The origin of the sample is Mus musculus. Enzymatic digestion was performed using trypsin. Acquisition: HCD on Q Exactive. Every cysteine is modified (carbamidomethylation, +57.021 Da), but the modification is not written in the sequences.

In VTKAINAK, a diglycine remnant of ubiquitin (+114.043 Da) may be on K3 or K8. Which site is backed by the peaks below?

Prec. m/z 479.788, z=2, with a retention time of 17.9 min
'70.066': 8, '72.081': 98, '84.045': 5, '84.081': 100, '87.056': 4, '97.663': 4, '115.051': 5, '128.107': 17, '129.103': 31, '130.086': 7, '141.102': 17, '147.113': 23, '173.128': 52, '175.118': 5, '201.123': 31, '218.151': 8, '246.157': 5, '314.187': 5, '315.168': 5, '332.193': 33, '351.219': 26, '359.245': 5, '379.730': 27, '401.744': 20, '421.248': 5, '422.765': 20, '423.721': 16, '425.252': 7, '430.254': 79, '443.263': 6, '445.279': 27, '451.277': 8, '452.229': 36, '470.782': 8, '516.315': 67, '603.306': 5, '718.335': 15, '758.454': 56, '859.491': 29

The modification is on K3: VTK(gg)AINAK. Checked against y1 at 147.113, y4 at 445.279 and y5 at 516.315: K3 fits, no fit for K8.

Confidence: 0.99
Fragment assignments: [(72.081, "imm(V)"), (84.081, "imm(K-NH3)"), (87.056, "imm(N)"), (129.103, "y1-H2O"), (130.086, "y1-NH3"), (147.113, "y1"), (173.128, "a2"), (201.123, "b2"), (218.151, "y2"), (315.168, "y3-NH3"), (332.193, "y3"), (379.730, "y6^2"), (421.248, "y7-H2O^2"), (425.252, "b3-H2O"), (430.254, "y7^2"), (443.263, "b3"), (445.279, "y4"), (470.782, "precursor-H2O^2"), (516.315, "y5"), (758.454, "y6"), (859.491, "y7")]